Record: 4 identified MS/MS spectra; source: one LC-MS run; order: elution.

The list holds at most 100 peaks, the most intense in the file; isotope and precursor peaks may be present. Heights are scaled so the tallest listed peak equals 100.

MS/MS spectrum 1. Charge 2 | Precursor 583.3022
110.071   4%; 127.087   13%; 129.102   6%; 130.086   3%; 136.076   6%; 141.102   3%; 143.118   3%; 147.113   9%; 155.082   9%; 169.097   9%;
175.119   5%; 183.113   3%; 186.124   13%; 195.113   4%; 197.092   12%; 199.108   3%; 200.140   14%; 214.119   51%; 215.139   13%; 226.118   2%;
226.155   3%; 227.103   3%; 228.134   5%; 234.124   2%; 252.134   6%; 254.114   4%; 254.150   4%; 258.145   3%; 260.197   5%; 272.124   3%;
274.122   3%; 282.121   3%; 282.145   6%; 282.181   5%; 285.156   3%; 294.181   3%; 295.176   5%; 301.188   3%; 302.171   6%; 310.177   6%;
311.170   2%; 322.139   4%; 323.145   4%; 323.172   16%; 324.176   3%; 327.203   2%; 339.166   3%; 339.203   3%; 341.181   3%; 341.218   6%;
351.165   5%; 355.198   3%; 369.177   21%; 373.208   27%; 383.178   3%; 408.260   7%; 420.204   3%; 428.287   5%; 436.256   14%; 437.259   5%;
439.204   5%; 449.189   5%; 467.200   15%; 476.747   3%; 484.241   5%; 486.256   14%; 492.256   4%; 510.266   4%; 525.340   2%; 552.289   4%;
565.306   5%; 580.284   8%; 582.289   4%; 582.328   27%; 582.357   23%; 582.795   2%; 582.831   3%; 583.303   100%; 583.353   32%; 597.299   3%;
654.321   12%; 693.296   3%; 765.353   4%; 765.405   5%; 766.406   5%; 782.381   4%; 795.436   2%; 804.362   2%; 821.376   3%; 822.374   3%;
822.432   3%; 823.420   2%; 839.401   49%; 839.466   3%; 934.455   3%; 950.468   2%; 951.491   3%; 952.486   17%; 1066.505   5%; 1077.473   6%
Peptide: VNIGQGSHPQ(deam)K
P(correct): 0.99
Cleavages seen: 8 of 10
Marked peaks: 583.303 [parent^2+], 214.119 [b_2], 839.401 [y_8], 373.208 [y_3], 952.486 [y_9], 186.124 [a_2], 197.092 [b_2-NH3], 654.321 [y_6], 147.113 [y_1], 310.177 [b_3-NH3], 129.102 [y_1-H2O], 765.353 [y_7-NH3], 510.266 [y_4], 782.381 [y_7], 110.071 [Imm-H], 492.256 [y_4-H2O], 420.204 [y_8^2+], 282.121 [internal GSH], 822.374 [y_8-NH3], 476.747 [y_9^2+], 355.198 [y_3-H2O], 130.086 [y_1-NH3], 285.156 [internal NIG], 383.178 [y_7-NH3^2+], 597.299 [y_5], 258.145 [y_2-H2O], 327.203 [b_3]

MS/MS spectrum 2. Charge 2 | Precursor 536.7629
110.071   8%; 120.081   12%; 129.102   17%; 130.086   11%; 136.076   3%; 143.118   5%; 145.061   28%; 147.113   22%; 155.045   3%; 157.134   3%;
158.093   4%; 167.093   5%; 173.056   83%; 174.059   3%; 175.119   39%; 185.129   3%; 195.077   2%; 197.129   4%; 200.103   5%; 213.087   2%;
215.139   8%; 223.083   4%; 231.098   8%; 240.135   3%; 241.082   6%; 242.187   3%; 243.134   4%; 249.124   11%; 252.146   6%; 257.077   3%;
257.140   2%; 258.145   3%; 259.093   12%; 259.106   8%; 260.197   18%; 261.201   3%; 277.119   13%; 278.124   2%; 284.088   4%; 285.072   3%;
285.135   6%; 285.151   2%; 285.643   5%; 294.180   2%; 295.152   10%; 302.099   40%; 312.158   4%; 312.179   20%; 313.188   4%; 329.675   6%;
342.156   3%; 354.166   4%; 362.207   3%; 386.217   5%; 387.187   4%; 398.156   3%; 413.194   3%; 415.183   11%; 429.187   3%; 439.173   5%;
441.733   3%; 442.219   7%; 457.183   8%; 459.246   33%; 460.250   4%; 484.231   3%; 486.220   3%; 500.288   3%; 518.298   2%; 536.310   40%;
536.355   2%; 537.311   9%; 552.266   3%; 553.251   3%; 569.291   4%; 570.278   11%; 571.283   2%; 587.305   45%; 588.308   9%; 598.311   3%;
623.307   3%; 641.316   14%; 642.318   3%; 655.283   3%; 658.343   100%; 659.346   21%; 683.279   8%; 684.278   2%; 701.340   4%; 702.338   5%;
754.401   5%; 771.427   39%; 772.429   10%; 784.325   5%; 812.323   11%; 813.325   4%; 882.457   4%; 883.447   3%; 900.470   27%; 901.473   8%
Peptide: (carb)-EELAQFHR
P(correct): 0.99
Cleavages seen: 7 of 7
Marked peaks: 658.343 [y_5], 173.056 [b_1], 587.305 [y_4], 302.099 [b_2], 175.119 [y_1], 771.427 [y_6], 459.246 [y_3], 145.061 [a_1], 900.470 [y_7], 659.346 [y_5 isotope], 312.179 [y_2], 641.316 [y_5-NH3], 120.081 [Imm-F], 415.183 [b_3], 570.278 [y_4-NH3], 772.429 [y_6 isotope], 295.152 [y_2-NH3], 588.308 [y_4 isotope], 215.139 [internal EL-CO], 901.473 [y_7 isotope], 110.071 [Imm-H], 442.219 [y_3-NH3], 329.675 [y_5^2+], 285.135 [internal FH], 754.401 [y_6-NH3], 386.217 [y_6^2+], 200.103 [internal AQ], 285.643 [y_4-NH3^2+], 882.457 [y_7-H2O], 569.291 [y_4-H2O], 460.250 [y_3 isotope], 243.134 [internal EL], 313.188 [internal LAQ], 284.088 [b_2-H2O], 158.093 [y_1-NH3], 387.187 [a_3], 157.134 [internal LA-CO], 185.129 [internal LA], 486.220 [b_4], 441.733 [y_7-H2O^2+], 413.194 [internal QFH], 642.318 [y_5-NH3 isotope], 883.447 [y_7-NH3], 174.059 [b_1 isotope], 484.231 [internal AQFH], 257.140 [internal FH-CO], 571.283 [y_4-NH3 isotope]

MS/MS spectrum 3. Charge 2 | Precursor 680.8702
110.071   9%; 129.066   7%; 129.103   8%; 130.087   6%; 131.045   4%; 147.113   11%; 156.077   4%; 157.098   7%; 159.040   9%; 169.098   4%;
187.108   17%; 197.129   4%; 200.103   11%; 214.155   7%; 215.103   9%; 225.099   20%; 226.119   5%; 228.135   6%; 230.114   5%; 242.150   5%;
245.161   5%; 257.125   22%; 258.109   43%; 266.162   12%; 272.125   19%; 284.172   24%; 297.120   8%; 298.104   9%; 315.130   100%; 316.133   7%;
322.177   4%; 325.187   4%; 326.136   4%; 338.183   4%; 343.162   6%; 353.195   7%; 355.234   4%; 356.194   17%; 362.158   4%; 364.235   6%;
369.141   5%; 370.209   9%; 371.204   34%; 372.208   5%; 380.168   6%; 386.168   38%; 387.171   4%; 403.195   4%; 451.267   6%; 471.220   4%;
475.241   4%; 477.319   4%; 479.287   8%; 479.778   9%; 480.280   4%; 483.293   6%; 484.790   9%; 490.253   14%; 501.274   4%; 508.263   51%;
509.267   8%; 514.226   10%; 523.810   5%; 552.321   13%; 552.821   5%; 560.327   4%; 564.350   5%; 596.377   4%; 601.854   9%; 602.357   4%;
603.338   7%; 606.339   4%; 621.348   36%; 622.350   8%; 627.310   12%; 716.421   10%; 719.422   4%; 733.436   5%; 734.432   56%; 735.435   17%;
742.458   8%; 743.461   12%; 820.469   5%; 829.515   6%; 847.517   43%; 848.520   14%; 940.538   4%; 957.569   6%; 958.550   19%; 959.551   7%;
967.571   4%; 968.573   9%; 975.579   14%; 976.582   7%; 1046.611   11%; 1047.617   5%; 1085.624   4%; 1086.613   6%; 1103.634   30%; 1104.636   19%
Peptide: (carb)-DVGAQILLHSHK
P(correct): 0.99
Cleavages seen: 11 of 11
Marked peaks: 315.130 [b_3], 734.432 [y_6], 508.263 [y_4], 847.517 [y_7], 258.109 [b_2], 386.168 [b_4], 621.348 [y_5], 371.204 [y_3], 1103.634 [y_10], 284.172 [y_2], 257.125 [internal GAQ], 225.099 [internal HS], 958.550 [y_8-NH3], 1104.636 [y_10 isotope], 356.194 [internal VGAQ], 735.435 [y_6 isotope], 975.579 [y_8], 490.253 [y_4-H2O], 848.520 [y_7 isotope], 552.321 [y_10^2+], 627.310 [b_6], 266.162 [y_2-H2O], 1046.611 [y_9], 147.113 [y_1], 200.103 [internal AQ], 514.226 [b_5], 716.421 [y_6-H2O], 479.778 [y_8-NH3^2+], 370.209 [internal GAQI], 601.854 [y_11^2+], 159.040 [b_1], 110.071 [Imm-H], 622.350 [y_5 isotope], 509.267 [y_4 isotope], 129.103 [y_1-H2O], 479.287 [y_8-H2O^2+], 297.120 [b_3-H2O], 353.195 [y_3-H2O], 959.551 [y_8-NH3 isotope], 316.133 [b_3 isotope], 157.098 [internal VG], 976.582 [y_8 isotope], 129.066 [internal GA], 214.155 [internal QI-CO], 603.338 [y_5-H2O], 130.087 [y_1-NH3], 1086.613 [y_10-NH3], 451.267 [internal LLHS], 364.235 [internal LLH], 228.135 [internal VGA], 957.569 [y_8-H2O], 1047.617 [y_9 isotope], 230.114 [a_2], 552.821 [y_10^2+ isotope], 242.150 [internal QI], 372.208 [y_3 isotope], 523.810 [y_9^2+], 355.234 [internal QIL], 480.280 [y_8-NH3^2+ isotope], 602.357 [y_11^2+ isotope], 1085.624 [y_10-H2O], 131.045 [a_1], 362.158 [internal HSH], 387.171 [b_4 isotope], 475.241 [internal LHSH], 477.319 [internal ILLH], 338.183 [internal LHS]

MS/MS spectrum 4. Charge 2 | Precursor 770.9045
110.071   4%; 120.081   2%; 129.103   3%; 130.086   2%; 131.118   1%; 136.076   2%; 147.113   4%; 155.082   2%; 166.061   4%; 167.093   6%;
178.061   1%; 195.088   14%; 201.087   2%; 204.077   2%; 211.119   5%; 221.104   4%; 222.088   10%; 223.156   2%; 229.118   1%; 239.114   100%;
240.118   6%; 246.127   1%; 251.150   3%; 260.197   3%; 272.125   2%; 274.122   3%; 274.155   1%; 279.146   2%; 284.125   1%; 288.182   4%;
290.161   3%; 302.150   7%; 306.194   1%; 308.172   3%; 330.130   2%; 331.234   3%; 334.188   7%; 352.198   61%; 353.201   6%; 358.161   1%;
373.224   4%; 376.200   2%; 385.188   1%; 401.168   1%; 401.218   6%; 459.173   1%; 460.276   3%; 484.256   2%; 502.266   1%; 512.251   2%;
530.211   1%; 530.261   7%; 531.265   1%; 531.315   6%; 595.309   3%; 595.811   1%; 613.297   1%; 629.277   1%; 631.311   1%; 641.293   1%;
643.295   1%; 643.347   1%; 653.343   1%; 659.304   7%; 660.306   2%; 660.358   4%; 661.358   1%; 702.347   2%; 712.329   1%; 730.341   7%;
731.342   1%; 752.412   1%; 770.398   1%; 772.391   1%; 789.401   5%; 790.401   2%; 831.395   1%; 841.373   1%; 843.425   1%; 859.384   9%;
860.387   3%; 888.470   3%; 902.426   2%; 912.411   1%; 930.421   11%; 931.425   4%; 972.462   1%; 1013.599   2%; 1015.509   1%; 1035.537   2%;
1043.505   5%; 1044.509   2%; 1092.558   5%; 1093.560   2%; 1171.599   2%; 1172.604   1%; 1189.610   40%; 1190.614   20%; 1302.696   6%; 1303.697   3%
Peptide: THLPGFVEQ(deam)AEALK
P(correct): 0.99
Cleavages seen: 12 of 13
Marked peaks: 239.114 [b_2], 352.198 [b_3], 1189.610 [y_11], 1190.614 [y_11 isotope], 334.188 [b_3-H2O], 530.261 [internal PGFVE], 659.304 [internal PGFVEQ(deam)], 302.150 [internal PGF], 401.218 [internal PGFV], 531.315 [y_5], 353.201 [b_3 isotope], 1302.696 [y_12], 240.118 [b_2 isotope], 789.401 [y_7], 211.119 [a_2], 1092.558 [y_10], 660.358 [y_6], 147.113 [y_1], 221.104 [b_2-H2O], 110.071 [Imm-H], 260.197 [y_2], 1303.697 [y_12 isotope], 331.234 [y_3], 888.470 [y_8], 251.150 [internal HL], 595.309 [y_11^2+], 460.276 [y_4], 129.103 [y_1-H2O], 223.156 [internal HL-CO], 1093.560 [y_10 isotope], 130.086 [y_1-NH3], 155.082 [internal PG], 120.081 [Imm-F], 1035.537 [y_9], 660.306 [internal PGFVEQ(deam) isotope], 1171.599 [y_11-H2O], 272.125 [internal AEA], 201.087 [internal Q(deam)A], 330.130 [internal EQ(deam)A], 790.401 [y_7 isotope], 595.811 [y_11^2+ isotope], 531.265 [internal PGFVE isotope], 229.118 [internal VE], 661.358 [y_6 isotope], 1172.604 [y_11-H2O isotope], 401.168 [internal Q(deam)AEA], 653.343 [b_6], 752.412 [b_7], 358.161 [internal VEQ(deam)], 459.173 [internal EQ(deam)AE]

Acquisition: In terms of species, the sample is from Homo sapiens. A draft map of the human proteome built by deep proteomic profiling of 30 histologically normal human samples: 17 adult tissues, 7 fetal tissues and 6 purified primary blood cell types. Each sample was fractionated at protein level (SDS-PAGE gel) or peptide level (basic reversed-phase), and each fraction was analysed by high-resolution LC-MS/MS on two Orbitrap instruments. The protease here was trypsin. Spectra were acquired by HCD fragmentation.